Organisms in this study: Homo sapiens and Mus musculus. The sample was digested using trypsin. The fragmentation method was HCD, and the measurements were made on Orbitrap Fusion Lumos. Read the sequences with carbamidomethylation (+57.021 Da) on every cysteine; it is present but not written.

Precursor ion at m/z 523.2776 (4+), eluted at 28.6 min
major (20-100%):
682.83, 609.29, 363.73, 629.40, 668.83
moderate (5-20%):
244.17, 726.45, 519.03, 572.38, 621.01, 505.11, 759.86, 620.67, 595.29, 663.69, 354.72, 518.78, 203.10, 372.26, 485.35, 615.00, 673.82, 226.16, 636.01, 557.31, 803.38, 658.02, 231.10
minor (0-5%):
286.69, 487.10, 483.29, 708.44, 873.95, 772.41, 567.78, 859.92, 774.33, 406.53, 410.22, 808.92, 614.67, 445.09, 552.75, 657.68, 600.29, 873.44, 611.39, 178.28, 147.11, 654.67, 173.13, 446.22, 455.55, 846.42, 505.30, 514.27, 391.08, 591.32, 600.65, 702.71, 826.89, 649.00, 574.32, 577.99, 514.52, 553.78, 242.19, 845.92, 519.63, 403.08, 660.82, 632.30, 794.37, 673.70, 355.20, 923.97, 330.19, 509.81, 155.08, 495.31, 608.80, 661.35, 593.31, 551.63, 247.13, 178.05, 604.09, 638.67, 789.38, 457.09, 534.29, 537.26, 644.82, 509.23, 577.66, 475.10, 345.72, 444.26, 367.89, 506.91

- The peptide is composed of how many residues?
  18 residues long.

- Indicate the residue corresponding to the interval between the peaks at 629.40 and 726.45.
  Measured gap 97.05 versus residue mass 97.05: a match to proline (P).

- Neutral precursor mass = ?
  2089.081 Da, from (m/z − 1.00728) × 4.

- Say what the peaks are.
  y1 +K (147.11), y2 +P (244.17), y3 +K (372.26), y4 +L (485.35), y5 +S (572.38), y5++ (286.69), y6 +G (629.40), y7 +P (726.45), y7++ (363.73), y15+++ (577.66), y16+++ +E (620.67), y17+++ +E (663.69), b2 +TE (231.10), b6 (774.33), b8++ +SR (509.23), b9++ +S (552.75), b10++ +L (609.29), b10+++ (406.53), b11++ +F (682.83), b11+++ (455.55), b13++ +PG (759.86), b13+++ (506.91), b14++ +S (803.38), b15++ +L (859.92), b16++ +K (923.97), y2-H2O (226.16), y6-H2O (611.39), y7-H2O (708.44), y7-H2O++ (354.72), b10-H2O++ (600.29), b11-H2O++ (673.82), b14-H2O++ (794.37), a2 (203.10), p-H2O++++ (518.78), p-NH3++++ (519.03), int(PG) (155.08), int(LK) (242.19), int(PGSL) (355.20), int(SRSL) (444.26), int(PGSLK) (483.29), y15+++ M+1 (577.99), y16+++ M+1 (621.01)

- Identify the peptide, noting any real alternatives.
  TEEERESRSLFPGSLKPK [0.99]

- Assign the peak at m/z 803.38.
  The ion b14++ gives the peak at m/z 803.38; it corresponds to the first 14 residues (TEEERESRSLFPGS), charge 2+.

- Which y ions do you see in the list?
  y1, y2, y3, y4, y5, y6, y7, y15, y16 and y17.

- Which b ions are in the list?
  b2, b6, b8, b9, b10, b11, b13, b14, b15 and b16.

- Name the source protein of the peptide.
  Ribosomal protein S6 kinase delta-1 (RPS6KC1, Q96S38, Homo sapiens), residues 216 to 233.